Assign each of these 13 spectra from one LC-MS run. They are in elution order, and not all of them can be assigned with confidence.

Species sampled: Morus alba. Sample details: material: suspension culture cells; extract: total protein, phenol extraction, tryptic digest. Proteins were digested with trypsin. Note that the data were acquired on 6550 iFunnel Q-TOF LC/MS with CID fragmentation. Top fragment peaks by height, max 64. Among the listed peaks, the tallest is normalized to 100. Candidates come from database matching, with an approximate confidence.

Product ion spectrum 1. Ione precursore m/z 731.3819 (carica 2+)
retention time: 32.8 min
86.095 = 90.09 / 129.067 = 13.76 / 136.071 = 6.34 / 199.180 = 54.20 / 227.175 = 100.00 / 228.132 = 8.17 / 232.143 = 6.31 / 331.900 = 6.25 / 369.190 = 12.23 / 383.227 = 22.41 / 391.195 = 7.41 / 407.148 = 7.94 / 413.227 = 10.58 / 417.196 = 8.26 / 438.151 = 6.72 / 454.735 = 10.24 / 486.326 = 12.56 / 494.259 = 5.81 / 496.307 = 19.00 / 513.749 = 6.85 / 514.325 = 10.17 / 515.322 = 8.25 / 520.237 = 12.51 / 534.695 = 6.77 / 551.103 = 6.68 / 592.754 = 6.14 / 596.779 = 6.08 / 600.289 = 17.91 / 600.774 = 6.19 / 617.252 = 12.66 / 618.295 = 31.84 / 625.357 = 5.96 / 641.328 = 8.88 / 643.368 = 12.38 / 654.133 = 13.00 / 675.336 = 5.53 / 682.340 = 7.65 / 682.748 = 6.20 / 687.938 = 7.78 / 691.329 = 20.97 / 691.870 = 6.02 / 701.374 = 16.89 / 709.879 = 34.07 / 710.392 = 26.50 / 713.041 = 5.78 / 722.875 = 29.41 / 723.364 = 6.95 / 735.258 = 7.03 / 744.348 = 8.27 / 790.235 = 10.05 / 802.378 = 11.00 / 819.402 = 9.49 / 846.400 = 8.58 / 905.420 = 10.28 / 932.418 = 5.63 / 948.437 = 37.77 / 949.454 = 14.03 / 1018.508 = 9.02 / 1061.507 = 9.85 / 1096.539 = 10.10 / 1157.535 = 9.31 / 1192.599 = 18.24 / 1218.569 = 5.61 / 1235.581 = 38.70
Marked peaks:
y3+	391.195
y4+	520.237
y5+	691.329
y6+	819.402
y7+	948.437
y8+	1061.507
y10+	1235.581
y10++	618.295
b2+	227.175
b5+	514.325
b6+	643.368
y6-NH3+	802.378
y10-NH3+	1218.569
b4-H2O+	383.227
b5-H2O+	496.307
b6-H2O+	625.357
a2+	199.180
a5+	486.326
p-NH3++	722.875
int SSIE	417.196
Imm-L/I	86.095
Rank 1: IISSIEQK[Carbamyl]EESR (probable)

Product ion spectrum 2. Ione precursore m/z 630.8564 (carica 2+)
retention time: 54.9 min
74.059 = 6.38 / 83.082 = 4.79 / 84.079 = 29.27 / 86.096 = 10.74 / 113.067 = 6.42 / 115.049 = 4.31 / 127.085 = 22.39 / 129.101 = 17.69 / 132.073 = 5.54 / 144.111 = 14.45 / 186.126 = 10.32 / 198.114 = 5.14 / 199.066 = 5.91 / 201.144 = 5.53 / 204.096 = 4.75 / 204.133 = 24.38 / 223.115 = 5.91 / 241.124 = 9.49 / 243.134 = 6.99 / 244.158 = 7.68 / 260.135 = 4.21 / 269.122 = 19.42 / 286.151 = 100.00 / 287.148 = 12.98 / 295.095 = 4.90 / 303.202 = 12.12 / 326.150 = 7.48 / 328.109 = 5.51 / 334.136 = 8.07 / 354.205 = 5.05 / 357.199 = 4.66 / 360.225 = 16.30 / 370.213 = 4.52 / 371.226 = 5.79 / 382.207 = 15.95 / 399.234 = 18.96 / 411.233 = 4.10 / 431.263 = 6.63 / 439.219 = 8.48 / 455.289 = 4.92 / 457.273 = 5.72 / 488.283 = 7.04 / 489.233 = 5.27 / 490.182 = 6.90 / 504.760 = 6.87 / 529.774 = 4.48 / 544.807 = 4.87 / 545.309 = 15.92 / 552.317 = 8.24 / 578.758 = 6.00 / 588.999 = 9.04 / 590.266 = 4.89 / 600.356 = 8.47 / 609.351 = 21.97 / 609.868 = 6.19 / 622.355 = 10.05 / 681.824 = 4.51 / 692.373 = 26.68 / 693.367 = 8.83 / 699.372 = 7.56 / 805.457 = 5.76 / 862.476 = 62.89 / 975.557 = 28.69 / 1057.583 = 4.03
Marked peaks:
y2+	204.133
y3+	303.202
y4+	360.225
y5+	431.263
y6+	488.283
y7+	545.309
y8+	692.373
y9+	805.457
y10+	862.476
y11+	975.557
b2+	115.049
b3+	286.151
b4+	399.234
b12+	1057.583
y1-H2O+	129.101
b3-NH3+	269.122
b4-NH3+	382.207
b6-NH3+	552.317
b7-NH3+	699.372
Imm-L/I	86.096
Rank 1: GGK[Carbamyl]IGLFGGAGVGK (likely) or [Carbamyl]-GGKIGLFGGAGVGK (unlikely)

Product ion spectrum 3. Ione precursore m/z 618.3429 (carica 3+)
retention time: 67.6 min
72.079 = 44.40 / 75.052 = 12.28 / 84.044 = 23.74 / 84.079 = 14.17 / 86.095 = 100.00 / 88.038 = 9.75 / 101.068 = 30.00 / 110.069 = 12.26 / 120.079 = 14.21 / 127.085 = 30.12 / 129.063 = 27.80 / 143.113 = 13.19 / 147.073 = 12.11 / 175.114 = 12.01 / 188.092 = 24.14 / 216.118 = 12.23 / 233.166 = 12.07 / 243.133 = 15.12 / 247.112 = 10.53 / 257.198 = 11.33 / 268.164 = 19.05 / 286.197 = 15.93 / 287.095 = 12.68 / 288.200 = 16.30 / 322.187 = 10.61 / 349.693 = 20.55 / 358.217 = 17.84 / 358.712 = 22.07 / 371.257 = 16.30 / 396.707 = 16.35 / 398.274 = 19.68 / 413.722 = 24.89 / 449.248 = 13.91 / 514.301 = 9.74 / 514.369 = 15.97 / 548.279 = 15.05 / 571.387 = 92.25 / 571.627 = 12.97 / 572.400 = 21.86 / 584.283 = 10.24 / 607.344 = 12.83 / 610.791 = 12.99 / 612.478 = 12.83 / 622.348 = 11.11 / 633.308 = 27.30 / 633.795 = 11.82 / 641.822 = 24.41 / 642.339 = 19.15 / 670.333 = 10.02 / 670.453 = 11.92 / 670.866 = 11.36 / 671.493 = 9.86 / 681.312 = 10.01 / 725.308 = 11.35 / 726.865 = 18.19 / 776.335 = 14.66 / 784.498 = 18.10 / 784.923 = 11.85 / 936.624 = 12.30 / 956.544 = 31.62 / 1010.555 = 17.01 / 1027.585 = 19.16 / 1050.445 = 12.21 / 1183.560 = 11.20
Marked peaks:
y2+	288.200
y4+	514.369
y5+	571.387
y5++	286.197
y6+	670.453
y7+	784.498
y9+	956.544
y10+	1027.585
y10++	514.301
y13++	670.866
y15++	784.923
b3+	398.274
b6++	349.693
b7++	413.722
b8++	449.248
b11+	1183.560
b12++	641.822
b13++	670.333
b14++	726.865
y10-NH3+	1010.555
b2-NH3+	268.164
b12-NH3++	633.308
a2+	257.198
int GDN	287.095
Imm-V	72.079
Imm-Q-NH3	84.044
Imm-L/I	86.095
Imm-D	88.038
Rank 1: K[Carbamyl]ILDQGQAGDNVGLLLR (possible) or [Carbamyl]-KILDQGQAGDNVGLLLR (unlikely)

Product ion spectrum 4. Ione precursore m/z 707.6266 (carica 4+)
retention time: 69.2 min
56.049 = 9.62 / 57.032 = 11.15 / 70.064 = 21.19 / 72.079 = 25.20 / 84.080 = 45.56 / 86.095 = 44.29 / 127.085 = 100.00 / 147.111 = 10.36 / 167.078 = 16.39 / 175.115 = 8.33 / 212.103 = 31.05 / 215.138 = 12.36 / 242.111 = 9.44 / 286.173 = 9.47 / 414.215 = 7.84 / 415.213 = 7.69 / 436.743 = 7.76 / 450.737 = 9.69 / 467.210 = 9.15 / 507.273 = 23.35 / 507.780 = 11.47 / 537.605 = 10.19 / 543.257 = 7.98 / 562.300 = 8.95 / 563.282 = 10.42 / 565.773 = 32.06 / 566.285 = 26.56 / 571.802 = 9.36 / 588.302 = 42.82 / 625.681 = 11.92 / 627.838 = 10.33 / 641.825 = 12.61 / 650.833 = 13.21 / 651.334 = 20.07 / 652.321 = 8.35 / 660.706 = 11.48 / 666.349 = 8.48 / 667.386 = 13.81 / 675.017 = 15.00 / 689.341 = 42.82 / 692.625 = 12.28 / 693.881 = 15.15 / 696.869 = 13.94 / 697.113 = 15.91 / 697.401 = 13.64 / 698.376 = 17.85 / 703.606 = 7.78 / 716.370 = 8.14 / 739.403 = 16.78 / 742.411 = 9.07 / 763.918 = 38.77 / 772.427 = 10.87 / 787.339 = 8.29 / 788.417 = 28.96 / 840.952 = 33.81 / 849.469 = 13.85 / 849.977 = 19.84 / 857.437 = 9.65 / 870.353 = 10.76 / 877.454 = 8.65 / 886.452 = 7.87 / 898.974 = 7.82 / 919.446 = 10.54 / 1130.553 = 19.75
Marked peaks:
y1+	147.111
y6+	588.302
y7+	689.341
y8+	788.417
y9+	919.446
y11+	1130.553
y11++	565.773
y12++	651.334
b8++	450.737
b9++	507.273
b10++	571.802
b12++	650.833
b14++	763.918
b15++	849.469
y17-H2O++	898.974
b10-NH3++	563.282
b12-H2O++	641.825
b13-H2O++	698.376
b15-NH3++	840.952
int PN	212.103
int TL	215.138
int PNMVT	543.257
Imm-P	70.064
Imm-V	72.079
Imm-K-NH3	84.080
Imm-L/I	86.095
b15++ isotope	849.977
Rank 1: ALNDHHVLLEGTLLK[Carbamyl]PNMVTPGSEAK (possible)

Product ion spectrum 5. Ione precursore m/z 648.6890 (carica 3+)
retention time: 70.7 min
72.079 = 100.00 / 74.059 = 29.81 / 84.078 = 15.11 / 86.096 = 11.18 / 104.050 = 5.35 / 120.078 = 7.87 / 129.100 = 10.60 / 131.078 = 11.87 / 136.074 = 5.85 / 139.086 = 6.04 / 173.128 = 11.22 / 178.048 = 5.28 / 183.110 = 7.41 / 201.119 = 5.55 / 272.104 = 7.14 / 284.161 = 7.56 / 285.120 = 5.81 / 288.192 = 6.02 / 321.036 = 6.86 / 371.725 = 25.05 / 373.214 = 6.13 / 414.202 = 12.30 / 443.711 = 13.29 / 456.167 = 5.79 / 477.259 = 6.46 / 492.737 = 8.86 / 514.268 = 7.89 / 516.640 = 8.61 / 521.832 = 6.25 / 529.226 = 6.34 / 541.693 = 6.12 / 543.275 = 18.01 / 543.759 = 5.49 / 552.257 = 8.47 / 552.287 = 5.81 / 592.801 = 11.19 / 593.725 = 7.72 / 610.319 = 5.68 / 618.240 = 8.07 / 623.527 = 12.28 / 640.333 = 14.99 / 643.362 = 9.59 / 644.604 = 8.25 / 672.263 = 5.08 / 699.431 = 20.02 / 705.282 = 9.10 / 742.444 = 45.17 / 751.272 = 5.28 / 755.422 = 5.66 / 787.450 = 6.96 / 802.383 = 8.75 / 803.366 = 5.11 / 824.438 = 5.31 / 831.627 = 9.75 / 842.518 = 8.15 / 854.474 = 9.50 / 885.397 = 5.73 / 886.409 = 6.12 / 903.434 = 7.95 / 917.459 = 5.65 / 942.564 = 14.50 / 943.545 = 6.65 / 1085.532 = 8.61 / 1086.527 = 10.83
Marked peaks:
y6+	742.444
y6++	371.725
y8+	942.564
b8+	802.383
b9+	903.434
b3-H2O+	272.104
b7-NH3+	672.263
b9-H2O+	885.397
b9-NH3+	886.409
b11-H2O+	1085.532
b11-NH3+	1086.527
Imm-V	72.079
Imm-T	74.059
Imm-L/I	86.096
Imm-M	104.050
Rank 1: ASMENGVLTVTVPKVEVK[Carbamyl] (unlikely) or ASMENGVLTVTVPK[Carbamyl]VEVK (unlikely)

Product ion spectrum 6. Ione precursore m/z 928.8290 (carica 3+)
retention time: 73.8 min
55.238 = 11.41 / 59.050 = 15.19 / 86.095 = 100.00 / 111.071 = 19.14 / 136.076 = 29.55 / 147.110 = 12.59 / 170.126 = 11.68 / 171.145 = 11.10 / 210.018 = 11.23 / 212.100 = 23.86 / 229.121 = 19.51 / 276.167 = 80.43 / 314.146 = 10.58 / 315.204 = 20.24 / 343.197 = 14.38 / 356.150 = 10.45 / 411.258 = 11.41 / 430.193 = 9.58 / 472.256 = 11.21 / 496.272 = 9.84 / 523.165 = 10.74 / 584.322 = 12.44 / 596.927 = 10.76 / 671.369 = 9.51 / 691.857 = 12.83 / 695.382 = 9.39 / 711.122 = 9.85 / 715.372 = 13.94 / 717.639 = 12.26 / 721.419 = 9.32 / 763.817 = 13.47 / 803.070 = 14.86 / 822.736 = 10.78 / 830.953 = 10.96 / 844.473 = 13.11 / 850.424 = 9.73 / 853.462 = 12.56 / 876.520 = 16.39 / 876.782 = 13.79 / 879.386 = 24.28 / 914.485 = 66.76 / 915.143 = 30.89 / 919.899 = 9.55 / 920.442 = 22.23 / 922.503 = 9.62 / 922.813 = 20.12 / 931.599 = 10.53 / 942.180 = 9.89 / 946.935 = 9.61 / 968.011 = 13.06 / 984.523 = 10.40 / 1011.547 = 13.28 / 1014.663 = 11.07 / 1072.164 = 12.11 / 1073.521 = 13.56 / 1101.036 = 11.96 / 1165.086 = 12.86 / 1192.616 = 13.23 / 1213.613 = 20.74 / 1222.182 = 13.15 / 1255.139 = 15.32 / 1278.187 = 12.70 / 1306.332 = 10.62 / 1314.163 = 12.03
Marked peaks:
y2+	276.167
y16++	968.011
y19++	1165.086
y21++	1278.187
b4+	343.197
b10+	1192.616
b14++	830.953
b17++	1011.547
b22++	1255.139
y4-H2O+	472.256
b3-H2O+	212.100
a4+	315.204
p-H2O+++	922.813
Imm-L/I	86.095
Rank 1: ASALIQHEWRPK[Carbamyl]SLFTISGEVDTR (unlikely)

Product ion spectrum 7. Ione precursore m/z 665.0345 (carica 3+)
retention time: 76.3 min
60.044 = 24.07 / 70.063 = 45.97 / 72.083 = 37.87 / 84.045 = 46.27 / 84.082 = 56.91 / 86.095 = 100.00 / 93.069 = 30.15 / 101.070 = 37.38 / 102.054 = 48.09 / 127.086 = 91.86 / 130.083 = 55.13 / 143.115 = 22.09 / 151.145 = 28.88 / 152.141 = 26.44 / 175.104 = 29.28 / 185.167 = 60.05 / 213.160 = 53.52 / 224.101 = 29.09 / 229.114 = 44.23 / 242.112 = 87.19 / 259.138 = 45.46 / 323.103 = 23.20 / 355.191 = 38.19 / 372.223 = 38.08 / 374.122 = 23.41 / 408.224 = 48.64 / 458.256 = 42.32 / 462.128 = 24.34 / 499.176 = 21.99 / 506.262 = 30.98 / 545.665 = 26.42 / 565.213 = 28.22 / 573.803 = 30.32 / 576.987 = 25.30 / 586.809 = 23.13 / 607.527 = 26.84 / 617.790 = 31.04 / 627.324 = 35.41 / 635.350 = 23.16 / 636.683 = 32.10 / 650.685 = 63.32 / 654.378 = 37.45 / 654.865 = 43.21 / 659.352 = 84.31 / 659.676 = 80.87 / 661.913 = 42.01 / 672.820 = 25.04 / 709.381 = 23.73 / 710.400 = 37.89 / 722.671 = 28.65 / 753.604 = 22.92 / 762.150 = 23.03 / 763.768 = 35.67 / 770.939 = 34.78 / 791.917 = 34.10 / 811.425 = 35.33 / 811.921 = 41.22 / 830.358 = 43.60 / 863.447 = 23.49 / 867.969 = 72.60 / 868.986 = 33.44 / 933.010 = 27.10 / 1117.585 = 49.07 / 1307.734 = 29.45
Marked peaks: -
Rank 1: unidentified

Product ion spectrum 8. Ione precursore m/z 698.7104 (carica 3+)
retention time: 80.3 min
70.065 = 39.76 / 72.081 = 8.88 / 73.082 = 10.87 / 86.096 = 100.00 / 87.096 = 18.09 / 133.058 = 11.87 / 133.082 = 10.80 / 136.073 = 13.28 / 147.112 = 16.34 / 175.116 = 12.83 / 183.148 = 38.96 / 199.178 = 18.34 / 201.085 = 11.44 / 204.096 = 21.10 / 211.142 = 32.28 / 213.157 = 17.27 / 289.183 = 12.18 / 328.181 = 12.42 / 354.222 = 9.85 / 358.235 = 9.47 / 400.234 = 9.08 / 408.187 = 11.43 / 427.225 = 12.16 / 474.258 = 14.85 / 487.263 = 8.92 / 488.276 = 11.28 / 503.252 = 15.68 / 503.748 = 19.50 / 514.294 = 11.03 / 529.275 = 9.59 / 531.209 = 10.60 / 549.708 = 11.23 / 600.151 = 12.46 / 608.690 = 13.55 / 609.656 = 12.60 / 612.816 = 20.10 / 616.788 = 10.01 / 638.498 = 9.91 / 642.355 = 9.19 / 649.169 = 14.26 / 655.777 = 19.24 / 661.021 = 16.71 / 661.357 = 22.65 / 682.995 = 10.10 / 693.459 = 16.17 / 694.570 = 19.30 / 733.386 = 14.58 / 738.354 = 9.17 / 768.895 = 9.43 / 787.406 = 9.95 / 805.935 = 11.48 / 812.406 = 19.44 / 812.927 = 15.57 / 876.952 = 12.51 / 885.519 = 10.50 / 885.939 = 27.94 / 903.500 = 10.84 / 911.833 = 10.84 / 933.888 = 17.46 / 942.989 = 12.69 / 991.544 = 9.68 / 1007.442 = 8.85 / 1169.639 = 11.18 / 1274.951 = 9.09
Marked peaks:
y1+	175.116
y6+	661.357
y11++	612.816
y14++	733.386
y15++	768.895
y16++	812.406
y17++	885.939
b2+	211.142
y17-H2O++	876.952
a2+	183.148
Imm-P	70.065
Imm-L/I	86.096
Rank 1: IPLFSAAGLPHSEIAAQICR (likely)

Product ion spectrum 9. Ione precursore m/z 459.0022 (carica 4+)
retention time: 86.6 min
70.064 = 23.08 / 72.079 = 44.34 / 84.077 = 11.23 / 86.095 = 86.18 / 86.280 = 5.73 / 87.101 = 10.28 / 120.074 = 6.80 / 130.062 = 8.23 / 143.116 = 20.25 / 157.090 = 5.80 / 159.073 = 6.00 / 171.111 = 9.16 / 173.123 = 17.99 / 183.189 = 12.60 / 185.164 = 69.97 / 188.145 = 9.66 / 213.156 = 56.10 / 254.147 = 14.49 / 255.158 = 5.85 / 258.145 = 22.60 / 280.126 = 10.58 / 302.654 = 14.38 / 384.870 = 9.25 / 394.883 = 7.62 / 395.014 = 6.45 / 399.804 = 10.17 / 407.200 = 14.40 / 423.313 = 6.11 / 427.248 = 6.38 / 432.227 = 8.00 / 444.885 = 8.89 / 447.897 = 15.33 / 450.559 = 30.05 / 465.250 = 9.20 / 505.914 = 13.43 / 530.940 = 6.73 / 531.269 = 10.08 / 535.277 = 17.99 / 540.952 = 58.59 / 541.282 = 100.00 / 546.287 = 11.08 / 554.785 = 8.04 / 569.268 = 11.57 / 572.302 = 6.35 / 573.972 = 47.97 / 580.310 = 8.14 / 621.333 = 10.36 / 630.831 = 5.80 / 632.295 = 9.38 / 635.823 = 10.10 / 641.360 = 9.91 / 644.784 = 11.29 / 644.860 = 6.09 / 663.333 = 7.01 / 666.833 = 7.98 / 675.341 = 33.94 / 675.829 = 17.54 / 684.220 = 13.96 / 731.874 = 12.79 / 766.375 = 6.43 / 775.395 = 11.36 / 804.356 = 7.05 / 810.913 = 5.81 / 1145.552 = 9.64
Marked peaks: -
Rank 1: none found

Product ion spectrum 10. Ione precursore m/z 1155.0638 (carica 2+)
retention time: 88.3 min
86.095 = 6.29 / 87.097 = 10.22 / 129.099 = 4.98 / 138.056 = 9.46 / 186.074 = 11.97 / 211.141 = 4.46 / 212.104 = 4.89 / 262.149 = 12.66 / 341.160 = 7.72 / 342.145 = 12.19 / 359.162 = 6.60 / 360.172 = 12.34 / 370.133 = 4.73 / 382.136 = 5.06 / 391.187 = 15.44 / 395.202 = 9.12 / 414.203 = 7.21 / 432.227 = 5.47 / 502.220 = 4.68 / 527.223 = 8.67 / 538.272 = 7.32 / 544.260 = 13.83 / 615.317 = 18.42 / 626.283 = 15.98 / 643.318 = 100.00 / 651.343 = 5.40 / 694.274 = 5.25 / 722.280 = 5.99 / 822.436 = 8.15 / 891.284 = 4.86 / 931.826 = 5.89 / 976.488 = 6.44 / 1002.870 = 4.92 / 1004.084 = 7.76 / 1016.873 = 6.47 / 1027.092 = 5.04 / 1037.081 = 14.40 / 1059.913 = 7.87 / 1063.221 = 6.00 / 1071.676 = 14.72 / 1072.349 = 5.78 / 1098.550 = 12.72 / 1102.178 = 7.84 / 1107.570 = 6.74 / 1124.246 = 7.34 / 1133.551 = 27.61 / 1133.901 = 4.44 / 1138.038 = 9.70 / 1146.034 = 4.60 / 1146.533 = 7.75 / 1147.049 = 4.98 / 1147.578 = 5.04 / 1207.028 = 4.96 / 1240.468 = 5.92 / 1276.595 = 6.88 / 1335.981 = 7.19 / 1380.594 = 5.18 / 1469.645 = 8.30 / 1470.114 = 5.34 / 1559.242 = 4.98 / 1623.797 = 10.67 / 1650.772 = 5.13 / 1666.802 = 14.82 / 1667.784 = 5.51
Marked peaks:
y2+	262.149
y3+	391.187
y4+	538.272
y5+	651.343
y6+	822.436
y9+	1107.570
y14+	1666.802
b2+	212.104
b5+	544.260
b6+	643.318
b3-H2O+	341.160
b3-NH3+	342.145
b5-NH3+	527.223
b6-NH3+	626.283
b14-H2O+	1469.645
p-NH3++	1146.533
Imm-L/I	86.095
Rank 1: NPFGQVPAFEDGDLK[Carbamyl]LFESR (possible)

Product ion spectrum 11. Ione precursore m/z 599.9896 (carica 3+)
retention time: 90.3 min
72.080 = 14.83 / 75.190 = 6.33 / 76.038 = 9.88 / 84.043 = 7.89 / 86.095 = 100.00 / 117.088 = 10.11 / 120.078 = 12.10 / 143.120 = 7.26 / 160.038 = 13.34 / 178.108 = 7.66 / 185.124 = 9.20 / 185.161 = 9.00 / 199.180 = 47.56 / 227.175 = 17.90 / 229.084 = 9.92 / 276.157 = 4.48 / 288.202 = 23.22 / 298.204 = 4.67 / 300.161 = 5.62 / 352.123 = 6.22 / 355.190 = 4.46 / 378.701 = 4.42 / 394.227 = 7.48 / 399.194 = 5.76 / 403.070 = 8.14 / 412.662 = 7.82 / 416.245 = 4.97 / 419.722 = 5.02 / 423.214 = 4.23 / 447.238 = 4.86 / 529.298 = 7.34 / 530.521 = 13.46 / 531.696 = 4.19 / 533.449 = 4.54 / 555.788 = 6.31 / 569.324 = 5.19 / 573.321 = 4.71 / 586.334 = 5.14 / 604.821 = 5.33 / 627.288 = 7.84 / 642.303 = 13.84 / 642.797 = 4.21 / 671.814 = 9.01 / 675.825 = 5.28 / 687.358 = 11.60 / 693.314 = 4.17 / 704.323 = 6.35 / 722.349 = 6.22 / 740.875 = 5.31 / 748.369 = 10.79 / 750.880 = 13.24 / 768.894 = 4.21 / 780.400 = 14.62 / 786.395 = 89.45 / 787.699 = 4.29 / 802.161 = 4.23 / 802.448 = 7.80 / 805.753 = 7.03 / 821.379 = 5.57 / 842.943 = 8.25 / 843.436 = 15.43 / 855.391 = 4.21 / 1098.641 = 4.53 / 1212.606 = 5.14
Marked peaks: -
Rank 1: no reliable match

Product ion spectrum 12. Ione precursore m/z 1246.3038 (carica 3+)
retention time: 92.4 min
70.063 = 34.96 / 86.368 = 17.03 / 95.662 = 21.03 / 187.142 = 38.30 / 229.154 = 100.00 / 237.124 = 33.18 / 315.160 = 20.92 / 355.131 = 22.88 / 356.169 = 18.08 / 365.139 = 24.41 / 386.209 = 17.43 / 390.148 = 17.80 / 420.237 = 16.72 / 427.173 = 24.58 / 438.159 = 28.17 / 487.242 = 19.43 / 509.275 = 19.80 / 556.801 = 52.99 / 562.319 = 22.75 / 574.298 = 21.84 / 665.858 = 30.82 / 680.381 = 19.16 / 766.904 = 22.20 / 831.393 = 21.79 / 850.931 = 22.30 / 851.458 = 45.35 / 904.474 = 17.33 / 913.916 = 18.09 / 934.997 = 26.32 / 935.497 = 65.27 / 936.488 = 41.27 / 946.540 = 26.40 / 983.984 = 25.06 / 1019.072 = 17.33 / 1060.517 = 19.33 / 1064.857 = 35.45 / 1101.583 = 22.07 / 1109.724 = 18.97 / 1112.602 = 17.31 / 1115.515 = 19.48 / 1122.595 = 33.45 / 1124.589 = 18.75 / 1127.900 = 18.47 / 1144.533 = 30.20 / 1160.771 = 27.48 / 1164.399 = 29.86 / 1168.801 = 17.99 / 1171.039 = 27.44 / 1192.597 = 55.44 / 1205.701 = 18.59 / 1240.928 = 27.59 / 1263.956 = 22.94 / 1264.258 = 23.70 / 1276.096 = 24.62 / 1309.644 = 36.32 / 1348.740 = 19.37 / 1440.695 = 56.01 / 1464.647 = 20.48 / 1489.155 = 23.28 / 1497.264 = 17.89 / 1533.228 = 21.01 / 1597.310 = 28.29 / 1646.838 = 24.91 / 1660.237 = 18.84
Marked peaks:
y10+	1112.602
y10++	556.801
y12++	665.858
y14++	766.904
y18++	934.997
y25++	1309.644
y27++	1440.695
y28++	1497.264
b11-H2O+	1101.583
Imm-P	70.063
Rank 1: GSITSVQAIYVPADDLTDPAPATTFAHLDATTVLSR with a sodium ion in place of a proton (+21.982 Da); the site is not settled (unlikely)

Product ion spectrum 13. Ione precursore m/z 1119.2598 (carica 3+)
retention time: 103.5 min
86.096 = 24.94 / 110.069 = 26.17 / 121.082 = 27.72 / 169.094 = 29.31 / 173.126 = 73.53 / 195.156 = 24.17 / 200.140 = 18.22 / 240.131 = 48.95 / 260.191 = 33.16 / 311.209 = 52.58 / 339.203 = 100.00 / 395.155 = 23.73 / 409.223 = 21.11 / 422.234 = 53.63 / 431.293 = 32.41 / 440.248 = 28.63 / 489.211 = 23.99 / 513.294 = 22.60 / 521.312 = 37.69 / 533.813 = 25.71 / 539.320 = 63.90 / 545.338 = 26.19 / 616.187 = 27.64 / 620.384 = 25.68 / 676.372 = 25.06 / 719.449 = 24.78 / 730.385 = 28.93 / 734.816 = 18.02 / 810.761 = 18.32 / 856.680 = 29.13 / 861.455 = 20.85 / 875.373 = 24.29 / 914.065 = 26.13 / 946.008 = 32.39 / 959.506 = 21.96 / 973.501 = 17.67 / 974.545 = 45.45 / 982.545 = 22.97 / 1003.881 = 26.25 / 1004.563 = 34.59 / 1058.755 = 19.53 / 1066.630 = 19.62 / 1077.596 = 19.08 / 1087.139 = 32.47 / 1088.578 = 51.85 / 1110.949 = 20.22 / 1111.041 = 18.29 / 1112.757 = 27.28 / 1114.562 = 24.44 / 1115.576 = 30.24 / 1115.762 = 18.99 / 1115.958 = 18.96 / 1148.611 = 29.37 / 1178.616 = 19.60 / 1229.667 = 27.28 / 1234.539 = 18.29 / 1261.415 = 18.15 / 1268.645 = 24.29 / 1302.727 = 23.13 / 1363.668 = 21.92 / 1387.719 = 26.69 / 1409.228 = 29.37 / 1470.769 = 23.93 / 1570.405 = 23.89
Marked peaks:
y3+	431.293
y4+	545.338
y5+	676.372
y7+	861.455
y8+	974.545
y9+	1088.578
y11+	1302.727
y23++	1268.645
y26++	1409.228
b5+	440.248
b6+	539.320
b11+	1066.630
y6-NH3+	730.385
b5-H2O+	422.234
b6-H2O+	521.312
a2+	173.126
int PAA	240.131
int VPAA	339.203
Imm-L/I	86.096
Rank 1: TVPAAVPAIVFLSGGQSEEEATLNLNAMNKLK[Carbamyl] (unlikely) or TVPAAVPAIVFLSGGQSEEEATLNLNAMNK[Carbamyl]LK (unlikely)